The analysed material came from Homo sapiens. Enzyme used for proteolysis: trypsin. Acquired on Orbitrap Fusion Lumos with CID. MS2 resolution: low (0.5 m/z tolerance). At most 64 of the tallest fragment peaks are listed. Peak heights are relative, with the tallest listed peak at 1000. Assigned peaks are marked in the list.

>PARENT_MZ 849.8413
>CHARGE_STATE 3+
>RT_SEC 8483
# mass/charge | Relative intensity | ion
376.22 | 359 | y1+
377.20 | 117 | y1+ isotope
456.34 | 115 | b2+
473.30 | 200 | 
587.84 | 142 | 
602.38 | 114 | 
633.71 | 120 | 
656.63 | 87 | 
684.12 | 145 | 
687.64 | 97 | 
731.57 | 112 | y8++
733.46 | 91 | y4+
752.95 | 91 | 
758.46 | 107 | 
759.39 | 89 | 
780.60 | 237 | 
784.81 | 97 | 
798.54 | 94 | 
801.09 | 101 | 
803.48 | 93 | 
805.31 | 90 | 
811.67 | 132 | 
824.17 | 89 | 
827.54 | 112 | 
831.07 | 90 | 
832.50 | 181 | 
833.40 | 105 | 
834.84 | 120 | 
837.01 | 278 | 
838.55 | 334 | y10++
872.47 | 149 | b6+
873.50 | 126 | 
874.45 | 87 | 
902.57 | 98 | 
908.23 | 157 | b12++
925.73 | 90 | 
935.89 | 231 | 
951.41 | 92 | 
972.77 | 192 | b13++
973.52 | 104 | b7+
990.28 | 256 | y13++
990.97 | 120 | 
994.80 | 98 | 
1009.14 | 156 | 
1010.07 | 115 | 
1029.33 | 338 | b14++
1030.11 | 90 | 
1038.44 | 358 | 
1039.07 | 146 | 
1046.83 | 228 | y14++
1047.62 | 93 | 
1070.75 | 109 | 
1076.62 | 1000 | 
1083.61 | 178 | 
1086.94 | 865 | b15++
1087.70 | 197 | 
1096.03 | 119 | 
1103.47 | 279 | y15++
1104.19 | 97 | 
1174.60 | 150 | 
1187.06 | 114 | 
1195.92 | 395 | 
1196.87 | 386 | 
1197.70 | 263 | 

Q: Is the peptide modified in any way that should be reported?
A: Yes, it carries a TMT 6/10/11-plex tag on the N-terminus, a TMT 6/10/11-plex tag on K12 and a TMT 6/10/11-plex tag on K16.

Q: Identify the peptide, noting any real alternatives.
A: [TMT6plex]-LILSTDTLEELK[TMT6plex]EIDK[TMT6plex]
P(correct): 0.99
Next best: -

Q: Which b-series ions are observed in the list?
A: b2, b6, b7, b12, b13, b14 and b15.

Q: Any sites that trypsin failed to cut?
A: After K12; 1 in total.

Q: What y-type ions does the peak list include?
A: y1, y4, y8, y10, y13, y14 and y15.